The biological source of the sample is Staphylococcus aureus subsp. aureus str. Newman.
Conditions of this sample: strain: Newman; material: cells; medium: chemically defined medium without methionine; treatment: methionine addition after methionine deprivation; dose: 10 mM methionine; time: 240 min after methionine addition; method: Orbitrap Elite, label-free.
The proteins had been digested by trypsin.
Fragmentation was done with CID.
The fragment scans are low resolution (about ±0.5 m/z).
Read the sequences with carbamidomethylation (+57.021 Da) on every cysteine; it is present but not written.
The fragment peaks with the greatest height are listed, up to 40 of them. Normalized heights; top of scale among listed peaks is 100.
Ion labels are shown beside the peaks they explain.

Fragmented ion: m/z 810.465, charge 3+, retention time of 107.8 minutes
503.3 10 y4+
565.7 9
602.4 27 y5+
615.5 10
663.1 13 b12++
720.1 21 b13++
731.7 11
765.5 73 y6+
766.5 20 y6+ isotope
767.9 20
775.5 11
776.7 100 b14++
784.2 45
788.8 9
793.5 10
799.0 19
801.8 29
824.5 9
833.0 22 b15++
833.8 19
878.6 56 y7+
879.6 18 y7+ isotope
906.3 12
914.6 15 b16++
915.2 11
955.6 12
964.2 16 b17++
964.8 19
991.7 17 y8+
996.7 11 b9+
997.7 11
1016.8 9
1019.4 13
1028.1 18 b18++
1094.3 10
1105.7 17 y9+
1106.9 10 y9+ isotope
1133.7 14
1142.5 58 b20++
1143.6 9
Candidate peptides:
- KVININSNISQLNLLYVQDIK (prob. 90%)
Modified residues: none
Molecular formula: C109H185N29O33
Calculated monoisotopic mass: 2428.3690 Da
Share of listed intensity explained: 62%
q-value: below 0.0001
Protein: 65 kDa membrane protein (NWMN_1872, A6QIG2)
Location: 443-463
Residues whose order the peaks leave open: K1-I9, S10-L12, D19-I20